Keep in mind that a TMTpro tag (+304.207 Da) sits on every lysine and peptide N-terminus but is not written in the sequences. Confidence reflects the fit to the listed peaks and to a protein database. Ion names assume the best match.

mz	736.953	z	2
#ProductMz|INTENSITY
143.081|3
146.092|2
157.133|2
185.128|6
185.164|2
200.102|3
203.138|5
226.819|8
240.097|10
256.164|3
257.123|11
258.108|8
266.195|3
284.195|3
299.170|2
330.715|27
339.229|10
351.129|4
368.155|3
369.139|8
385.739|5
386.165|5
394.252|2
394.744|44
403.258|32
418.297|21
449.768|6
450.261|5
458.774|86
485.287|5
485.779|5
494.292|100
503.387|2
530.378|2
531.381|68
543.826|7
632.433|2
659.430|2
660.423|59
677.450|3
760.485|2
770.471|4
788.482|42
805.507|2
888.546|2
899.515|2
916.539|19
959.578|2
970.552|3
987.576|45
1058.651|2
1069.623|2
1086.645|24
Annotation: 203.138 is y2, 418.297 is b1, 531.381 is b2, 660.423 is b3, 788.482 is b4, 916.539 is b5, 987.576 is b6, 1086.645 is b7, 185.128 is y2-H2O, 256.164 is y3-H2O, 770.471 is b4-H2O, 899.515 is b5-NH3, 970.552 is b6-NH3, 1069.623 is b7-NH3, 503.387 is a2, 632.433 is a3, 760.485 is a4, 888.546 is a5, 959.578 is a6, 1058.651 is a7, 143.081 is int AA, 200.102 is int QA, 240.097 is int EQ-H2O, 257.123 is int QQ, 258.108 is int EQ, 284.195 is int AVI, 299.170 is int QAV, 368.155 is int EQQ-H2O, 386.165 is int EQQ
Putative peptide: LIEQQAVIAAL (confidence 0.99)
Formula: C61[13C]7H118N14[15N]2O19
Theoretical neutral mass: 1471.8935 Da
Explained intensity: 49%
Cleavages seen: 8 of 10
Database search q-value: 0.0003
Neutral mass: 1471.891 Da

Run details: Cleavage enzyme: trypsin. MS used: Orbitrap Fusion Lumos.